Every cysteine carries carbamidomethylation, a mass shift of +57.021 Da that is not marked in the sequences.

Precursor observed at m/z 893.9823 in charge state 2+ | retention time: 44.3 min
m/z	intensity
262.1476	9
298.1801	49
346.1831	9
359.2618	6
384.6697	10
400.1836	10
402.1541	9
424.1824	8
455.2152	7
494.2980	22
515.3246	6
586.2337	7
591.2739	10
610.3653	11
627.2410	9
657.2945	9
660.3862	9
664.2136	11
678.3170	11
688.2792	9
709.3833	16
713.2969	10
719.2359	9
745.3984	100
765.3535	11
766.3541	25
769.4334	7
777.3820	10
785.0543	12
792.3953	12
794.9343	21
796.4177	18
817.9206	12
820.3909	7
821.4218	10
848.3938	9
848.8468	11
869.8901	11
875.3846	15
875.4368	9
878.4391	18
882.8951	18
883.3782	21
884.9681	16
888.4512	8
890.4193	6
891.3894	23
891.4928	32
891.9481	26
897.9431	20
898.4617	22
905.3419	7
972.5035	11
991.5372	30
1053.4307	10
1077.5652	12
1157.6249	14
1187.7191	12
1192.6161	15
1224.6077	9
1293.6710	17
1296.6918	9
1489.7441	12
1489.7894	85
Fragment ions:
359.2618 y3 +LVK
660.3862 y6 +SDV
991.5372 y9 +PYA
1192.6161 y11 +NS
1293.6710 y12 +T
1489.7894 y14 +PV
745.3984 y14^2+
794.9343 y15^2+ +V
298.1801 b3 +TPV
494.2980 b5 +PV
709.3833 b7 +TN
796.4177 b8 +S
884.9681 parent-H2O^2+
400.1836 internal TNSP
Putative peptide: TPVPVTNSPYASDVLVK, confident, 99%
Formula: C81H131N19O26
Calculated monoisotopic mass: 1785.9513 Da
Precursor error: -0.7 ppm
Matched intensity: 41%
Backbone bonds with an ion: 8 of 16
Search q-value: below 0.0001
Observed mass: 1785.950 Da
Order not shown by the fragments: T1-P2, P4-V5, P9-A11, S12-V14, L15-K17

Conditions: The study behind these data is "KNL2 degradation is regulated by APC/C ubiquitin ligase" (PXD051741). The sample under study is from Arabidopsis thaliana. Sample conditions: extract: IgG bead affinity purification, in-gel tryptic digest. For digestion, trypsin was used. Run on maXis.